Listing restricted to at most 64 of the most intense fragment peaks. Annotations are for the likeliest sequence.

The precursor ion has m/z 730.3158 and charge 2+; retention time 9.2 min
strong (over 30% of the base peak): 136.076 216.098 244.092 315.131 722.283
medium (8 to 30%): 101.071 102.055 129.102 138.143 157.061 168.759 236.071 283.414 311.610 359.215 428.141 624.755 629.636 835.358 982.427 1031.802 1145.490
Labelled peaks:
m/z 722.283: y6
m/z 835.358: y7 +I
m/z 982.427: y8 +F
m/z 1145.490: y9 +Y
m/z 244.092: b2 +NE
m/z 315.131: b3 +A
m/z 129.102: y1-H2O
m/z 216.098: a2
m/z 102.055: imm. E
m/z 136.076: imm. Y
Interpretation: NEAYFISDEEDK - fairly confident, 90%
Mods: none
Elemental formula: C63H90N14O26
Mass error: +1.4 ppm
Precursor neutral mass: 1458.617 Da

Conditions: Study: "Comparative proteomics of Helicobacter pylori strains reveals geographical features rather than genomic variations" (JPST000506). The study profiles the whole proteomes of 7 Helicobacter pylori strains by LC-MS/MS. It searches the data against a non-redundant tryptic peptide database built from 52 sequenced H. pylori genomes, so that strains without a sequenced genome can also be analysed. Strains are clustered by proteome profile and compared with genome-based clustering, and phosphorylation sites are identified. Sample conditions: organism: Helicobacter pylori. Proteins were subjected to digestion with trypsin.